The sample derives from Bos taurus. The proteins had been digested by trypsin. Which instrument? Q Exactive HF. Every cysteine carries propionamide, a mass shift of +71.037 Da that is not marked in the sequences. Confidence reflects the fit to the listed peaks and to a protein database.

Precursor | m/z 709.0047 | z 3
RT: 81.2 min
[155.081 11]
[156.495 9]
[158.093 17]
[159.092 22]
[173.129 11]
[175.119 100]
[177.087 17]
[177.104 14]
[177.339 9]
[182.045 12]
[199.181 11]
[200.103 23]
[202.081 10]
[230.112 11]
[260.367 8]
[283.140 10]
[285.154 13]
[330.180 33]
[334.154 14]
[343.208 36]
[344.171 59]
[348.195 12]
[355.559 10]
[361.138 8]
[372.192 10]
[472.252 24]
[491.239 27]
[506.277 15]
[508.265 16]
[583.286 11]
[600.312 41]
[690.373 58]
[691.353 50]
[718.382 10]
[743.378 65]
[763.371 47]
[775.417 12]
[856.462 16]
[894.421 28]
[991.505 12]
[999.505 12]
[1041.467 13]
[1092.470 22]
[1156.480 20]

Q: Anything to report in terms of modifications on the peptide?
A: Yes. The peptide carries the following: oxidation on M13.

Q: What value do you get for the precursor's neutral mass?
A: 2123.992 Da. Working: subtract the proton mass 1.00728 from the m/z, then multiply by 3.

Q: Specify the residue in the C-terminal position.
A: The residue is arginine (R).

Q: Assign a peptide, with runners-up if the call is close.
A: AGAATSLGNLLDM[+15.9949]MYQEPAR
Estimated probability: 98%

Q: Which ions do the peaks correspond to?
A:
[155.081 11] ?
[156.495 9] ?
[158.093 17] y1-NH3
[159.092 22] ?
[173.129 11] ?
[175.119 100] y1
[177.087 17] ?
[177.104 14] ?
[177.339 9] ?
[182.045 12] ?
[199.181 11] ?
[200.103 23] b3
[202.081 10] ?
[230.112 11] ?
[260.367 8] ?
[283.140 10] ?
[285.154 13] int LGN
[330.180 33] ?
[334.154 14] ?
[343.208 36] y3
[344.171 59] ?
[348.195 12] ?
[355.559 10] ?
[361.138 8] ?
[372.192 10] b5
[472.252 24] y4
[491.239 27] ?
[506.277 15] ?
[508.265 16] ?
[583.286 11] y5-NH3
[600.312 41] y5
[690.373 58] ?
[691.353 50] ?
[718.382 10] ?
[743.378 65] b9
[763.371 47] y6
[775.417 12] ?
[856.462 16] b10
[894.421 28] y7
[991.505 12] ?
[999.505 12] ?
[1041.467 13] y8
[1092.470 22] ?
[1156.480 20] y9